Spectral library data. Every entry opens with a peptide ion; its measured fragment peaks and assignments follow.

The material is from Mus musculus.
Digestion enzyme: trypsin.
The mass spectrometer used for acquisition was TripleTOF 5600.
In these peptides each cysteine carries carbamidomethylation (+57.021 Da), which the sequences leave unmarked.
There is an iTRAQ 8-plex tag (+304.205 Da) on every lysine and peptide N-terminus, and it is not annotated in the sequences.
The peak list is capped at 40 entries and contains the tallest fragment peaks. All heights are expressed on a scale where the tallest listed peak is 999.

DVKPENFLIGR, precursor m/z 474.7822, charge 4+
110.071 329
129.103 197
136.075 152
141.092 163
143.101 308
145.099 252
147.107 263
153.109 342
157.101 165
158.085 196
160.088 672
162.093 263
171.058 318
175.119 263 y1
195.085 155
201.183 999
203.183 231
205.186 196
219.193 472
221.194 170
227.100 145
305.207 298
322.225 196
323.222 326
341.141 196
345.225 251 y3
347.253 218
418.294 229
420.239 938 b1
434.256 174
442.268 142
451.315 319
458.310 242 y4
518.316 148
536.328 199
605.382 185 y5
719.421 373 y6
848.468 253 y7
945.510 153 y8
951.600 275 b3
Conf.: firm

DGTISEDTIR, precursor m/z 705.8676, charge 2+
143.105 42
158.084 123
160.088 642
162.095 167
163.095 51
166.101 42
175.118 76 y1
201.180 83
317.175 37
317.199 59
323.224 39
389.252 128 y3
420.238 103 b1
487.246 48 y4-17
504.275 64 y4
506.308 39
532.241 42
601.406 85
605.362 43
605.406 59
606.324 68
606.364 97
678.419 36
691.384 48 b4
720.349 55 y6
833.436 55 y7
991.511 128 y9
991.555 42
1022.500 88 b7
1106.508 145
1106.540 112
1106.593 42
1251.612 36
1264.619 40
1266.634 38
1267.615 47
1268.659 51
1392.718 51
1409.808 150
1410.730 999 p
Conf.: firm

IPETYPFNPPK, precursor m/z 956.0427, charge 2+
143.100 182
145.101 156
147.109 234
201.183 235
219.194 182
305.211 303
418.298 999 b1
436.244 208
451.322 208 y1
452.274 446
452.296 156
548.356 169
548.377 182 y2
605.391 234
639.356 182
645.421 878 y3
667.339 392
667.362 483
695.320 143
696.326 169
738.406 159 y10-18^2
738.431 172
766.412 575
766.446 247
780.427 159
781.416 195
781.442 169
808.421 470
809.400 156
841.448 156
908.506 172 b5
928.475 169
1003.576 429 y6
1145.613 312
1145.662 407
1146.639 170
1459.775 260
1493.783 261 y10
1493.827 260
1494.806 208
Conf.: firm

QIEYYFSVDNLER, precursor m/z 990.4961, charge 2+
141.098 194
145.111 158
147.109 246
159.109 158
160.090 211
175.120 442 y1
201.178 203
201.190 264
203.182 163
219.195 440
305.206 229
319.183 229
376.283 185
404.280 906
420.234 282
433.265 930 b1
433.282 250
514.263 269 y4-17
531.293 999 y4
546.340 230
546.364 299 b2
675.391 336 b3
745.400 203 y6
832.438 269 y7
838.434 151
911.468 211
979.463 264
979.495 159 y8
981.506 261 p-18^2
981.993 146 p-17^2
1001.521 304 b5
1142.555 626 y9
1148.592 158 b6
1187.571 159
1305.591 229
1305.627 389 y10
1379.607 158
1434.615 282
1434.671 577 y11
1449.733 246 b9
Conf.: firm